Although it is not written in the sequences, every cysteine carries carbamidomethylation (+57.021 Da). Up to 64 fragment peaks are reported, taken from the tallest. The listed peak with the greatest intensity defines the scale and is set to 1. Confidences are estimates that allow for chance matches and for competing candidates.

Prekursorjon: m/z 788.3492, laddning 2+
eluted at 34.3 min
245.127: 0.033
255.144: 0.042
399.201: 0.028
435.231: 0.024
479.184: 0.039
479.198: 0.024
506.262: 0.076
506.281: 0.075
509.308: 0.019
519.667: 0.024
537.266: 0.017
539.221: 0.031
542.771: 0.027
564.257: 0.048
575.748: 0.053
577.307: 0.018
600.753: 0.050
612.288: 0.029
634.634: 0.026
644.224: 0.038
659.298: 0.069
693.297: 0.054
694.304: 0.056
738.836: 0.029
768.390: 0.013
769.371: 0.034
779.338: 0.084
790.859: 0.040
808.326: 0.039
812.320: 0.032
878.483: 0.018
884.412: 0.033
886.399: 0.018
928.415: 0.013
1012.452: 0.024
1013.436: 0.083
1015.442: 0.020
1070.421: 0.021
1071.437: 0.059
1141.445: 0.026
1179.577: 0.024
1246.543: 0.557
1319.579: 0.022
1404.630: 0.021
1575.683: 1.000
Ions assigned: 255.14 y2-NH3, 435.23 y3, 506.28 y4, 564.26 b5, 659.30 y11^2, 693.30 b6, 779.34 precursor-H2O^2, 808.33 b7, 1012.45 y8, 1070.42 b9, 1141.45 b10, 1246.54 y10, 1575.68 precursor
Peptide: (pyro)-QFAPHEDFDAYPR, probability 0.99
Mods: cyclisation to pyroglutamate on the N-terminus
Formula: C73H94N18O22
Precursor error: +3.1 ppm
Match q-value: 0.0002
Protein's organism: Caulobacter vibrioides
Order taken from the database: Q1-F2, P4-H5, F8-D9, Y11-R13

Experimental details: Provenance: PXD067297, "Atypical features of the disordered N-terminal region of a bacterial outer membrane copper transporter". Sample species: Caulobacter vibrioides NA1000. The sample: strain: NA1000; medium: PYE. The protease here was trypsin. Data acquired on timsTOF Pro.